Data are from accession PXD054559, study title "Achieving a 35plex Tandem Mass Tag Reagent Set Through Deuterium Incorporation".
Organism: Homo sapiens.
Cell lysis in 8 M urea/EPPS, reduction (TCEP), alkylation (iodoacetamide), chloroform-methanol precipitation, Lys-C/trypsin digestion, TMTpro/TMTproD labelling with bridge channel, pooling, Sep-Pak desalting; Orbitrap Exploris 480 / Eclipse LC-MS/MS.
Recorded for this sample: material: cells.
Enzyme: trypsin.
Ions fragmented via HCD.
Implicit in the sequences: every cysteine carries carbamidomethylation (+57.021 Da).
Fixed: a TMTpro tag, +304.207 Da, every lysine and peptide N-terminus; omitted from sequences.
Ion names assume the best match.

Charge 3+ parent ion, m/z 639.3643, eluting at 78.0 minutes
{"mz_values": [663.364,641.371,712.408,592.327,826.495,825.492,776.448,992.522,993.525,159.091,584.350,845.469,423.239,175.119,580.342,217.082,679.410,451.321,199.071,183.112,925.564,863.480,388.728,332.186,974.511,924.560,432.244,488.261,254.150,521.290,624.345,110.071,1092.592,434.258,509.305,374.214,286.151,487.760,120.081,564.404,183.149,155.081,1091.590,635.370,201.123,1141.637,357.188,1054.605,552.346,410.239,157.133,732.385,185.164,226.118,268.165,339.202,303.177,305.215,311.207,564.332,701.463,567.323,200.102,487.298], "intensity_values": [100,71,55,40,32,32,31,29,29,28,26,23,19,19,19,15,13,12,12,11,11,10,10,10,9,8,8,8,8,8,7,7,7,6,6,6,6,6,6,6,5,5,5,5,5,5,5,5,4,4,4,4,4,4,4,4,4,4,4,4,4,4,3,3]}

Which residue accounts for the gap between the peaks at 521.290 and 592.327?
The gap is 71.037, which matches alanine (A), residue mass 71.037.

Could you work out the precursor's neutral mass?
1915.071 Da, calculated as (m/z − 1.00728) × 3.

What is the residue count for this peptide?
The peptide has 16 residues.

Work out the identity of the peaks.
175.119 y1, 303.177 y2, 374.214 y3, 487.298 y4, 584.350 y5, 641.371 y6, 712.408 y7, 825.492 y8, 924.560 y9, 434.258 b1, 521.290 b2, 592.327 b3, 663.364 b4, 776.448 b5, 863.480 b6, 992.522 b7, 1091.590 b8, 286.151 y2-NH3, 357.188 y3-NH3, 567.323 y5-NH3, 624.345 y6-NH3, 845.469 b6-H2O, 974.511 b7-H2O, 564.332 a3, 635.370 a4, 155.081 GP internal, 183.112 LS-H2O internal, 199.071 SE-H2O internal, 200.102 AQ internal, 201.123 LS internal, 217.082 SE internal, 226.118 AGP internal, 268.165 GPL internal, 339.202 LAGP internal, 410.239 PLAQ internal, 305.215 cleaved tag, 826.495 y8 13C, 993.525 b7 13C, 1092.592 b8 13C

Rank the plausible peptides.
#1 ESAALSEVLAGPLAQR - firm

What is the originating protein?
Rho GTPase-activating protein 4 (ARHGAP4, P98171), residues 116 to 131.

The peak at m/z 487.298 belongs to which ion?
Ion y4 is the peak at m/z 487.298: the last 4 residues (LAQR), charge 1+.

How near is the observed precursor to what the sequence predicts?
Using the theoretical m/z of 639.3639, one obtains an error of +0.6 ppm.

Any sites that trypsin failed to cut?
Missed cleavages: none.